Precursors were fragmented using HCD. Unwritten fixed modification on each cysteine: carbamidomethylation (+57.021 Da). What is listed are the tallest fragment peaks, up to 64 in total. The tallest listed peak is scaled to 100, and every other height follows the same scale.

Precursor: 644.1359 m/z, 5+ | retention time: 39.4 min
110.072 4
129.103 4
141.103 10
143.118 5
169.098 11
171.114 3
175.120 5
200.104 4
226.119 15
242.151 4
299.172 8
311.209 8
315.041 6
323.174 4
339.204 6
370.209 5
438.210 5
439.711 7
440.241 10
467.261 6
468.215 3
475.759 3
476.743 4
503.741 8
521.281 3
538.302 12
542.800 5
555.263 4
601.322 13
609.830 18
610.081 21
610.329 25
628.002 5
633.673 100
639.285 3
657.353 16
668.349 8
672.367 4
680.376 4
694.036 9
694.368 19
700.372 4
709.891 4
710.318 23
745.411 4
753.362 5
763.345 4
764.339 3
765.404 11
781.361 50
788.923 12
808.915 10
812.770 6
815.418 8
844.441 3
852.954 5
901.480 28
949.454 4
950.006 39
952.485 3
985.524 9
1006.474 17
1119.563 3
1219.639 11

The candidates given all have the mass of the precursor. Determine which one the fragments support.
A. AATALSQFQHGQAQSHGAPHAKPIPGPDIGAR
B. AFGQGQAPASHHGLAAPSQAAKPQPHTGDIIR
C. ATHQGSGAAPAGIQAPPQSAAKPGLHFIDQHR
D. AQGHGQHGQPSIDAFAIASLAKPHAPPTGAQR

Answer: C

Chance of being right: 99%
Ion assignments:
y17^3	633.673
b9	781.361
y17^2	950.006
y16^2	901.480
y10^2	610.329
b8	710.318
b12	1006.474
y18^3	657.353
PQ internal	226.119
y16^3	601.322
PAGIQA internal	538.302
y14^2	788.923
y10	1219.639
AP internal	169.098
AP-CO internal	141.103
y3	440.241
y18^2	985.524
y6	815.418
GIQ internal	299.172
b12^2	503.741
y5	668.349
b10^2	439.711
y23^3	812.770
PAGI internal	339.204
PAGIQ internal	467.261
GI-CO internal	143.118
a9	753.362
y1	175.120
y15^2	852.954
b4	438.210
AGIQ internal	370.209
y13^2	745.411
y4	555.263
immonium H	110.072
y12^2	709.891
IQ internal	242.151
PPQ internal	323.174
b9-H2O	763.345
QA internal	200.104
b11	949.454
y7^2	476.743
y7	952.485
y15-NH3^2	844.441
b13	1119.563
b9-NH3	764.339
b7	639.285
GI internal	171.114